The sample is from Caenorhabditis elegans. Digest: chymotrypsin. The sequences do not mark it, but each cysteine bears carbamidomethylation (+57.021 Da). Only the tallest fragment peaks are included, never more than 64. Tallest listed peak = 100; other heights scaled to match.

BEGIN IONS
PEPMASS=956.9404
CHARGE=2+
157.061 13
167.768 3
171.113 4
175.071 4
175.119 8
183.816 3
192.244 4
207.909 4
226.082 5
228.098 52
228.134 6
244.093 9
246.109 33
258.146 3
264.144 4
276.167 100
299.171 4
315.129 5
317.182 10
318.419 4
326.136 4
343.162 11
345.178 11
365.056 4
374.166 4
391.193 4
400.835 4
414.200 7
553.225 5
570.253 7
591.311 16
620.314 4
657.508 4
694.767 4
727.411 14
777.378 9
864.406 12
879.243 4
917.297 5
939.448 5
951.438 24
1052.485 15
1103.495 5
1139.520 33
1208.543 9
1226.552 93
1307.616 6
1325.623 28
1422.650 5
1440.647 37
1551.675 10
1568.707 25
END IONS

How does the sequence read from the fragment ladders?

The precursor appears at m/z 956.9404 with charge 2+; its neutral mass is 1911.866 Da.

y series, C-terminal end first, starting from the mass of water plus a proton (19.018):
y1 175.119: +156.101 = R
y2 276.167: +101.048 = T
y3 391.193: +115.026 = D
y5 591.311: +200.118 = possibly L/I + S, or T + V (order not shown)
y 777.378: +186.067 = possibly W, or A + D, or E + G (order not shown)
y 864.406: +87.028 = S
y 951.438: +87.032 = S
y 1052.485: +101.047 = T
y 1139.520: +87.035 = S
y 1226.552: +87.032 = S
y 1325.623: +99.071 = V
y 1440.647: +115.024 = D
y 1568.707: +128.060 = Q
Taking the last y ion from MH+ leaves 344.17 = residues left unassigned

The b ions, taken from the N-terminus, build up from a proton (1.007):
b2 175.071: +174.064 = maybe S + S
b3 246.109: +71.038 = A
b4 345.178: +99.069 = V

So far the sequence reads [gap 174.064]AVQDVSSTSS[gap 186.067][gap 200.118]DTR, with masses in place of the unread parts.

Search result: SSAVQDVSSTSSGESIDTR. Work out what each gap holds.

SS accounts for the 174.064 gap (calc. 174.064).
GE accounts for the 186.067 gap (calc. 186.064).
SI accounts for the 200.118 gap (calc. 200.116).
The peptide's calculated mass is 1911.866 Da.

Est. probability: 99%
Annotation: y2+ 276.167 | y12+ 1226.552 | b3-H2O+ 228.098 | y14+ 1440.647 | b3+ 246.109 | y11+ 1139.520 | y13+ 1325.623 | y15+ 1568.707 | y9+ 951.438 | y5+ 591.311 | y10+ 1052.485 | b2-H2O+ 157.061 | y8+ 864.406 | b4+ 345.178 | internal VQD 343.162 | y15-NH3+ 1551.675 | a4+ 317.182 | y12-H2O+ 1208.543 | y7+ 777.378 | internal QD 244.093 | y1+ 175.119 | internal AVQD 414.200 | y13-H2O+ 1307.616 | internal VQ 228.134 | b2+ 175.071 | y3+ 391.193 | internal AVQ 299.171 | y3-NH3+ 374.166 | internal AV 171.113 | internal SAV 258.146